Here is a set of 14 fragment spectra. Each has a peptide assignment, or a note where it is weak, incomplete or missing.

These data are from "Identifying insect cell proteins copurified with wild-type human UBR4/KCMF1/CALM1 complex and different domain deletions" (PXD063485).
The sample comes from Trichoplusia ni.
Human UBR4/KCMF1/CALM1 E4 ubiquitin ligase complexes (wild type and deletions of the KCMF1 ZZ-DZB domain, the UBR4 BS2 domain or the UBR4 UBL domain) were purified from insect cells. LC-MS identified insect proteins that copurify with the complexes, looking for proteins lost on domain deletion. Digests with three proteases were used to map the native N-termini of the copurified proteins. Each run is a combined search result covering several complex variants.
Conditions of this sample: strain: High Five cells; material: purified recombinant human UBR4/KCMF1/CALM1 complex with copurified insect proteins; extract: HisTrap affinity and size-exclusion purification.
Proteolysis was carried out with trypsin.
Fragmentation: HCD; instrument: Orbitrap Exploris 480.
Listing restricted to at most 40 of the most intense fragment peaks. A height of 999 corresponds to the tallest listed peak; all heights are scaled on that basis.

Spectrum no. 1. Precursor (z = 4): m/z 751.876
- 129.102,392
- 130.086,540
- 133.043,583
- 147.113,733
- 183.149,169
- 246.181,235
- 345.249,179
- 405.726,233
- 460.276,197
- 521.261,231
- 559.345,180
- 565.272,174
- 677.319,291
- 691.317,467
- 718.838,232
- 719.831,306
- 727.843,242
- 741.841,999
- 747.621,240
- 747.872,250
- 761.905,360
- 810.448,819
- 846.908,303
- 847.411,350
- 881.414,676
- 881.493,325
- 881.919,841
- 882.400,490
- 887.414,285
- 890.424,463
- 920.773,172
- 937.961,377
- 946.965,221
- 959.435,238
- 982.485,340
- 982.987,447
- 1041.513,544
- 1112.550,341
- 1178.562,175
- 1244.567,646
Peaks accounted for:
ion	m/z
b14++	741.841
b17-NH3++	881.919
y8	810.448
y1	147.113
b17-H2O++	881.414
b12	1244.567
imm(C(cam))	133.043
y10	1041.513
y1-NH3	130.086
b13++	691.317
b17++	890.424
b19++ 13C	982.987
y1-H2O	129.102
b18-H2O++	937.961
y15++	761.905
b16++ 13C	847.411
y11	1112.550
b19++	982.485
b16++	846.908
b26+++	887.414
precursor-NH3++++ 13C	747.872
precursor-NH3++++	747.621
b9	959.435
y2	246.181
y8++	405.726
y10++	521.261
b18++	946.965
y4	460.276
y5	559.345
y3	345.249
b11++	565.272
Candidates: {"[Carbamyl]-GADVNRMTALGDHTPLSLAC[Carbamidomethyl]AGGHVDVVK": 0.45}

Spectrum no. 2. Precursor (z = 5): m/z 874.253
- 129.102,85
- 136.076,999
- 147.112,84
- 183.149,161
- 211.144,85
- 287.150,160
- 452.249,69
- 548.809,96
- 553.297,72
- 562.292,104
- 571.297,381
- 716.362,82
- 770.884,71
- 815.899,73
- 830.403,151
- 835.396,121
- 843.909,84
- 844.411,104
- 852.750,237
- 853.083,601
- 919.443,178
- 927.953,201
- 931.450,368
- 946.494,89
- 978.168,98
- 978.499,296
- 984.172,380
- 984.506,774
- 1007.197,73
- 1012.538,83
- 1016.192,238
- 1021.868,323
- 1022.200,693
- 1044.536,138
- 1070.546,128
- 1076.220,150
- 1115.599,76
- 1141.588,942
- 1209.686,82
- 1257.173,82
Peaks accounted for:
ion	m/z
imm(Y)	136.076
y10	1141.588
b27+++ 13C	984.506
b28+++ 13C	1022.200
y10++	571.297
b27+++	984.172
y8	931.450
b28+++	1021.868
b17++	927.953
b17-NH3++	919.443
internal PL-CO	183.149
a2	287.150
y7	830.403
b29+++	1076.220
y9	1044.536
b15-NH3++	835.396
y10-H2O++	562.292
b15++ 13C	844.411
y1-H2O	129.102
internal PL	211.144
y1	147.112
b15++	843.909
y6	716.362
y22++	1257.173
y19++	1115.599
y5	553.297
y4	452.249
Candidates: {"QWPARPGLQHQN[Deamidated]SQGPAPSVTLNRTINLYPLTNYTFGTK": 0.40, "Q[Deamidated]WPARPGLQHQNSQGPAPSVTLNRTINLYPLTNYTFGTK": 0.15, "QWPARPGLQHQ[Deamidated]NSQGPAPSVTLNRTINLYPLTNYTFGTK": 0.10, "QWPARPGLQHQNSQ[Deamidated]GPAPSVTLNRTINLYPLTNYTFGTK": 0.10}

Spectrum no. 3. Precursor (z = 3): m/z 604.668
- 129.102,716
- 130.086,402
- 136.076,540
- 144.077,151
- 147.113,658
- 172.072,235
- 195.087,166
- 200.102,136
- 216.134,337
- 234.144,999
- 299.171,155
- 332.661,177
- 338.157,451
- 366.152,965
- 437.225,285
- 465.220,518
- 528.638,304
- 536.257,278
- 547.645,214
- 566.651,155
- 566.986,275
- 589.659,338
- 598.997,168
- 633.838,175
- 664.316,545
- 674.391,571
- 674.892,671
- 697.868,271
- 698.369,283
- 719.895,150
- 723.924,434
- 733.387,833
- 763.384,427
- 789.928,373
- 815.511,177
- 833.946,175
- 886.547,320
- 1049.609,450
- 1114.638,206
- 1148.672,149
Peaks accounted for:
ion	m/z
y2	234.144
b4	366.152
b14++	733.387
y1-H2O	129.102
y12++ 13C	674.892
y1	147.113
y12++	674.391
b7	664.316
imm(Y)	136.076
b5	465.220
a4	338.157
y9	1049.609
y13++	723.924
b8	763.384
y1-NH3	130.086
b15++	789.928
y2-H2O	216.134
y8	886.547
y14+++	528.638
a5	437.225
b13++ 13C	698.369
b6	536.257
y16+++ 13C	566.986
b13++	697.868
b2	172.072
y15+++	547.645
y7	815.511
b7++	332.661
b12++	633.838
precursor-NH3+++	598.997
internal GH	195.087
internal VAQ	299.171
y16+++	566.651
a2	144.077
y10	1148.672
internal AQ	200.102
Candidates: {"[Carbamidomethyl]-GGGHVAQVYAIRQAISK": 0.65, "GGGH[Carbamidomethyl]VAQVYAIRQAISK": 0.10}

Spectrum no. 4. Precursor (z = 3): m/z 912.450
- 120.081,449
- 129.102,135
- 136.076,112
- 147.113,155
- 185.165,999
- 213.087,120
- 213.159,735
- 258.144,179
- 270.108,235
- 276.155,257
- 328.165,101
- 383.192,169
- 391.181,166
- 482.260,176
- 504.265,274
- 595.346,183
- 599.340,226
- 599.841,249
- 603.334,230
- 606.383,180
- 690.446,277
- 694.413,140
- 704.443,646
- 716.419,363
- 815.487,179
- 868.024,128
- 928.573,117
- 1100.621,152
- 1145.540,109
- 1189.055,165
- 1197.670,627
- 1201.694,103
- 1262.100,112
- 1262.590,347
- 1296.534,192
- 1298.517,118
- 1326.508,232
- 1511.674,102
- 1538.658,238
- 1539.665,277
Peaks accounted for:
ion	m/z
a2	185.165
b2	213.159
y11	1197.670
imm(F)	120.081
y6	716.419
b14 13C	1539.665
y4	504.265
y2	276.155
y11++ 13C	599.841
b14	1538.658
internal PGD	270.108
y5	603.334
y11++	599.340
b12	1296.534
internal PGDLVL	595.346
y2-H2O	258.144
y7	815.487
internal PGDLV	482.260
internal PGDL	383.192
y3	391.181
y1	147.113
y10	1100.621
y1-H2O	129.102
internal PD	213.087
y8	928.573
y23++	1262.100
Candidates: {"IVFSGEGDQEPDLEPGDLVLVLDEK with a sodium ion in place of a proton (+21.982 Da); the site is not settled": 0.90}

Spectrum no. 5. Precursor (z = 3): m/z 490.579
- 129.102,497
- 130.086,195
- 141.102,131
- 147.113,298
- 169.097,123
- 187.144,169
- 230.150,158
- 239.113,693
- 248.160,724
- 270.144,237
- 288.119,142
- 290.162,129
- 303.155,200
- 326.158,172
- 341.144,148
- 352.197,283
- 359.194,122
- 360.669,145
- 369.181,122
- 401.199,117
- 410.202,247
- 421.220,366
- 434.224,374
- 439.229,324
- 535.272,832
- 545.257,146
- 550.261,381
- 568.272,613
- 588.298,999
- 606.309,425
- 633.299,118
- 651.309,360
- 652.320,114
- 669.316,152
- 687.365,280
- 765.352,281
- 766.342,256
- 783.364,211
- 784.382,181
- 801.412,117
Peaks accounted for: none made
Candidates: no confident match

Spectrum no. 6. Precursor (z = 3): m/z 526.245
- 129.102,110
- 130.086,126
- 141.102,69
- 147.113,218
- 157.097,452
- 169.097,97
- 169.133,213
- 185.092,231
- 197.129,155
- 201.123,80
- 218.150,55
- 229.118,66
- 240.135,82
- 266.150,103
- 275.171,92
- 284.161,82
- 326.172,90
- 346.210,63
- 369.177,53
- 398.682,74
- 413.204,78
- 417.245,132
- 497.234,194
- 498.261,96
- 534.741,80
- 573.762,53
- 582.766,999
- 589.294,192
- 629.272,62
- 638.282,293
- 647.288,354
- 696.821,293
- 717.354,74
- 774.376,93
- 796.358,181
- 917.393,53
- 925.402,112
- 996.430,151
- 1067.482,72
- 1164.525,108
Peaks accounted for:
ion	m/z
y14++	582.766
a2	157.097
y15++	647.288
y15-H2O++	638.282
y16++	696.821
b2	185.092
y1	147.113
internal PV-CO	169.133
y17+++	497.234
y7	589.294
internal PV	197.129
y12	996.430
y5	417.245
y1-NH3	130.086
y11	925.402
y1-H2O	129.102
y14	1164.525
b3-H2O	266.150
internal PA	169.097
y10	774.376
y3	275.171
internal PVE	326.172
b3	284.161
internal PAA	240.135
y2-NH3	201.123
b4	413.204
y9	717.354
y13	1067.482
internal PA-CO	141.102
internal VE	229.118
y4	346.210
y2	218.150
b10	917.393
internal EPAA	369.177
y14-H2O++	573.762
Candidates: {"SPVEPAAEGGAGDAAGAK with a sodium ion in place of a proton (+21.982 Da) (unlocalised)": 0.90}

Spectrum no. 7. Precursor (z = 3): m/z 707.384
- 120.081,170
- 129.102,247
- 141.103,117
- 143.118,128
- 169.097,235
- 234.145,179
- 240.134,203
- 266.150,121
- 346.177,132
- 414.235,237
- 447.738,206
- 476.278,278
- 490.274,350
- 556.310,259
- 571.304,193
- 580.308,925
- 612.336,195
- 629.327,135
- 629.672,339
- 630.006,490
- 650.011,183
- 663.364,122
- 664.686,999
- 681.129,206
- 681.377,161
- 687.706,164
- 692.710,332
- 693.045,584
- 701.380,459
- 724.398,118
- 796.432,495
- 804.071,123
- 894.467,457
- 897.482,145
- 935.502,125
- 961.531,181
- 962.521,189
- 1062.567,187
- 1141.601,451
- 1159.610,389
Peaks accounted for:
ion	m/z
y7	796.432
precursor-H2O+++	701.380
y10	1141.601
b9++	490.274
y1-H2O	129.102
b11++	612.336
y10++	571.304
b9-NH3	962.521
b9-H2O	961.531
y2	234.145
imm(F)	120.081
y8	897.482
internal TPF	346.177
Candidates: {"[Carbamyl]-GRRALPSPTPFTPPRPDSK": 0.30}

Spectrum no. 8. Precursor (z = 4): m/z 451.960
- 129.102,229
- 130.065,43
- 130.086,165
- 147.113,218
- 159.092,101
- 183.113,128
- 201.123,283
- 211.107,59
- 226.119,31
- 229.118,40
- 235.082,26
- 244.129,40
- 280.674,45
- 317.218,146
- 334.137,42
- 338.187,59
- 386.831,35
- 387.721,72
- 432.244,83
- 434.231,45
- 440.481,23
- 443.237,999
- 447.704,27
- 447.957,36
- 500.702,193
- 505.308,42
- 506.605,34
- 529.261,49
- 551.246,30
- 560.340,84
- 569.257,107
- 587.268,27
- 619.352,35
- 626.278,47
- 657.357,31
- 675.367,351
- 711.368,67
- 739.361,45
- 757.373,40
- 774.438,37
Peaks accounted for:
ion	m/z
y1-H2O	129.102
y1	147.113
b9++	500.702
y1-NH3	130.086
imm(W)	159.092
b9+++	334.137
y4	505.308
y12++	757.373
precursor-NH3++++ 13C	447.957
y5	619.352
precursor-NH3++++	447.704
b2	235.082
Candidates: {"HD[Dehydrated]GHDRQGDWNTRTK": 0.30}

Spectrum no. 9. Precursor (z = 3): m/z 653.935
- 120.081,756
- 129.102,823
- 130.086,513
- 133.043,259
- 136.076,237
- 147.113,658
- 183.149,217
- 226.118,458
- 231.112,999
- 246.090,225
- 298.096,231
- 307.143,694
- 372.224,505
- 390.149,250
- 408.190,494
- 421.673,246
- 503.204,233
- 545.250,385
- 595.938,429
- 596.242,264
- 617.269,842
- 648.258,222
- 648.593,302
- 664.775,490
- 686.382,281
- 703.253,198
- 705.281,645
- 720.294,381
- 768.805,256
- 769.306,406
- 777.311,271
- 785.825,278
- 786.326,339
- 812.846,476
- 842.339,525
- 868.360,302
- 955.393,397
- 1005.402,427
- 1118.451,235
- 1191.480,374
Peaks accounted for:
ion	m/z
a2	231.112
y1-H2O	129.102
imm(F)	120.081
y2	307.143
y1	147.113
y5	705.281
y6	842.339
y1-NH3	130.086
y3	408.190
y9++	664.775
y7	1005.402
b6	769.306
b7	955.393
y4	545.250
y10-NH3++	720.294
y8	1191.480
y11++ 13C	786.326
precursor-NH3+++ 13C	648.593
y11++	785.825
y11-NH3++	777.311
y8++	596.242
imm(C(cam))	133.043
b3	390.149
y6++	421.673
imm(Y)	136.076
b8	1118.451
y7++	503.204
internal HC[Carbamidomethyl]	298.096
internal MN	246.090
precursor-NH3+++	648.258
Candidates: {"[Glu->pyro-Glu]-EFMNQHWYHC[Carbamidomethyl]HTC[Carbamidomethyl]K": 0.75}

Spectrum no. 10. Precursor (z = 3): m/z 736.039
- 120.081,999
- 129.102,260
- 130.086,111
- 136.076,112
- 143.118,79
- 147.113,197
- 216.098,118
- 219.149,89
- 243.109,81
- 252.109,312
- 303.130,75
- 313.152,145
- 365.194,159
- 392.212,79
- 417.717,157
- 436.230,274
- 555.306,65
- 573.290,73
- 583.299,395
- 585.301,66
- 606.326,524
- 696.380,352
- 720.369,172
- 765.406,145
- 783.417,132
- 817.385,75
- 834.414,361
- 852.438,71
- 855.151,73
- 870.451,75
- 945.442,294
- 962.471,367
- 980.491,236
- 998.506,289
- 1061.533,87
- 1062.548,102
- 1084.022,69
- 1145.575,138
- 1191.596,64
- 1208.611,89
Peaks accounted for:
ion	m/z
imm(F)	120.081
y5	606.326
b5	583.299
y8	962.471
y7	834.414
b6	696.380
b2	252.109
y8-NH3	945.442
b9	998.506
b4	436.230
y1-H2O	129.102
b9-H2O	980.491
y1	147.113
y6	720.369
b3	365.194
internal PNT	313.152
b7-H2O	765.406
b10	1145.575
b7	783.417
internal SQ	216.098
y1-NH3	130.086
y10	1208.611
y9	1061.533
internal QN	243.109
b7++	392.212
b8	870.451
internal SSQ	303.130
y7-NH3	817.385
b10++	573.290
b8-H2O	852.438
a5	555.306
Candidates: {"[Carbamidomethyl]-GHLAFLSSQFVQNNPNTFK": 0.55, "GH[Carbamidomethyl]LAFLSSQFVQNNPNTFK": 0.20}

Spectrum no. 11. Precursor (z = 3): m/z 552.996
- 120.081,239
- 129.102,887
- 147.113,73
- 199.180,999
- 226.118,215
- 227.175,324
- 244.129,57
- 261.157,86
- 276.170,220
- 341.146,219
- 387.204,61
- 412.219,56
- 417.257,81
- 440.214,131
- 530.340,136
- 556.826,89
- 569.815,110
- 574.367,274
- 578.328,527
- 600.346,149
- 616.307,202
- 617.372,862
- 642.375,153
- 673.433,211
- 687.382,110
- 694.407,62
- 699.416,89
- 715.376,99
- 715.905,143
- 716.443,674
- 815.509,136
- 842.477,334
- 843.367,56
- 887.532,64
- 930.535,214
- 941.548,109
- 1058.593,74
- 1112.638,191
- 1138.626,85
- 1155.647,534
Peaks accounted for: none made
Candidates: no peptide assigned

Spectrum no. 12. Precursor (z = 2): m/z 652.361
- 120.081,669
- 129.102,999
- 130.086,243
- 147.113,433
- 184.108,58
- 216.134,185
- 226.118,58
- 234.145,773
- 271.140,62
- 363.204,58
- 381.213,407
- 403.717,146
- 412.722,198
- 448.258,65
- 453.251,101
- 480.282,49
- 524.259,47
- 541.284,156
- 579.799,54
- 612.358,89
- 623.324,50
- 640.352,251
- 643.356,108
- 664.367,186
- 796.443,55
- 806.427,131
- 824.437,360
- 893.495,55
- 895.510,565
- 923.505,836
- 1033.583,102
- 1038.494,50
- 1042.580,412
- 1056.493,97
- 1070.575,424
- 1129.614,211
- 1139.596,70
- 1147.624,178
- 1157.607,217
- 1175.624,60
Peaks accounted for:
ion	m/z
a1	129.102
b8	923.505
y2	234.145
imm(F)	120.081
a8	895.510
y1	147.113
b9	1070.575
a9	1042.580
y3	381.213
b7	824.437
b5	640.352
y1-NH3	130.086
b10	1157.607
y10-H2O	1129.614
b7++	412.722
y6	664.367
y2-H2O	216.134
y10	1147.624
b4	541.284
b7-H2O++	403.717
b7-H2O	806.427
precursor-H2O++	643.356
y9	1033.583
b8-H2O++	453.251
a5	612.358
b10-H2O	1139.596
b2	271.140
y3-H2O	363.204
a7	796.443
b5-NH3	623.324
y4	480.282
b4-NH3	524.259
Candidates: {"[Carbamidomethyl]-VNNRVPSVFSK": 0.85}
Chemical formula: C57H94N18O17; Intensity explained: 95%; Bond coverage: 8 of 10

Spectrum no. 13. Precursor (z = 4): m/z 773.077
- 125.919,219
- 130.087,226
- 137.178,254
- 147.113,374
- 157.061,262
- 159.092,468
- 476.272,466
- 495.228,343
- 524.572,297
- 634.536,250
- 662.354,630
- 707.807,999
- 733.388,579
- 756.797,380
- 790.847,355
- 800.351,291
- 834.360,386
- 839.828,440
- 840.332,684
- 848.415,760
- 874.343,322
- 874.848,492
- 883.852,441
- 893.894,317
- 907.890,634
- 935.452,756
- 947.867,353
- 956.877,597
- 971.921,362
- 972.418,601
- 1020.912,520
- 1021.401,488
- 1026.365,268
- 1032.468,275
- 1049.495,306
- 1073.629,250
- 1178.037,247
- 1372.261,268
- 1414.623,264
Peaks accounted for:
ion	m/z
b13-H3PO4++	707.807
y7	848.415
y8	935.452
b15-NH3++	840.332
b17-H3PO4++	907.890
y5	662.354
b18-H3PO4++ 13C	972.418
b17++	956.877
y6	733.388
b18++	1020.912
imm(W)	159.092
y4	476.272
b16-NH3++	883.852
b15-H2O++	839.828
b13++	756.797
y1	147.113
b18-H3PO4++	971.921
b17-H2O++	947.867
y9	1049.495
y9-NH3	1032.468
b13-H3PO4	1414.623
y1-NH3	130.087
Candidates: {"S[Phospho]DSQNERRSGNNSPSSEQNSDAWTEVK": 0.30, "SDSQNERRSGNNS[Phospho]PSSEQNSDAWTEVK": 0.25, "SDS[Phospho]QNERRSGNNSPSSEQNSDAWTEVK": 0.20, "SDSQNERRS[Phospho]GNNSPSSEQNSDAWTEVK": 0.15}

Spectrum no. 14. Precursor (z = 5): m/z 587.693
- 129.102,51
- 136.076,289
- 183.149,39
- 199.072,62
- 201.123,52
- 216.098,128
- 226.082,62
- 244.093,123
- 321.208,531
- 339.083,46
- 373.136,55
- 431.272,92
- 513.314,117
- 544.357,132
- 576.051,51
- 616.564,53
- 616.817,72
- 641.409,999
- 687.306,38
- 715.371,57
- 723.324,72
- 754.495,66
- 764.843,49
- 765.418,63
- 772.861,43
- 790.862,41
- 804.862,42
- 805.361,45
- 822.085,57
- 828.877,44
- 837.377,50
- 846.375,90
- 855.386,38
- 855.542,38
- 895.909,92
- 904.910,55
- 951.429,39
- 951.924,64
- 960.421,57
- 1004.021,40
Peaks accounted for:
ion	m/z
y5	641.409
y5++	321.208
imm(Y)	136.076
y4	544.357
a2	216.098
b2	244.093
y3	431.272
y6	754.495
b2-H2O	226.082
y18+++	715.371
b3	373.136
internal SL	201.123
y1-H2O	129.102
y17++	1004.021
y7	855.542
Candidates: {"NEEVYGVHSTYDH[Carbamidomethyl]SLAGYTLPLQRK": 0.30, "NEEVYGVHSTYD[Carbamidomethyl]HSLAGYTLPLQRK": 0.05}